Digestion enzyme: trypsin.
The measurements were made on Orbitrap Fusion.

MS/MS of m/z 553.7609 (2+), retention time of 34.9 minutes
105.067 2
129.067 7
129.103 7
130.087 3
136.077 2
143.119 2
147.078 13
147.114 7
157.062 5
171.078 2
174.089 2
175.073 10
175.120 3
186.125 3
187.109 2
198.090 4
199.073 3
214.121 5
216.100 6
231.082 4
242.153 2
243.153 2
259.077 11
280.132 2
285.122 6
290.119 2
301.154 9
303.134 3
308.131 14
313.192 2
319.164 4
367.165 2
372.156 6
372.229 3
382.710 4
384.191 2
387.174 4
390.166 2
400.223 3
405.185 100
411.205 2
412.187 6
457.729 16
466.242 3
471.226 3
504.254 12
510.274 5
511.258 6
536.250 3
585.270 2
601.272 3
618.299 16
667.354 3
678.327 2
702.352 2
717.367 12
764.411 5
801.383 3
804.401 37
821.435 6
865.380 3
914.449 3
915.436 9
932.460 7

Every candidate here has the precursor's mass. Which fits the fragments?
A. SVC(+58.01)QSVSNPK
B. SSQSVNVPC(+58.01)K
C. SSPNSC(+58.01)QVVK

Choice B, SSQSVNVPC(+58.01)K. How many b and y ions match? 2 for A, 12 for B and 3 for C.

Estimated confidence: confident, 99%
Fragment matches:
- y1, 147.114
- y2, 308.131
- y3, 405.185
- y4, 504.254
- y5, 618.299
- y6, 717.367
- y7, 804.401
- y8, 932.460
- b2, 175.073
- b3, 303.134
- b4, 390.166
- b7, 702.352
- y1-H2O, 129.103
- y1-NH3, 130.087
- y2-H2O, 290.119
- y3-H2O, 387.174
- y5-NH3, 601.272
- y8-H2O, 914.449
- y8-NH3, 915.436
- y8-H2O++, 457.729
- b2-H2O, 157.062
- b3-H2O, 285.122
- b4-H2O, 372.156
- b5-H2O, 471.226
- b6-H2O, 585.270
- a2, 147.078
- int(VN-CO), 186.125
- int(SV), 187.109
- int(SQ-H2O), 198.090
- int(VN), 214.121
- int(SQ), 216.100
- int(PC(+58.01)-CO), 231.082
- int(PC(+58.01)), 259.077
- int(SVN), 301.154
- int(VNV), 313.192
- int(SVNV), 400.223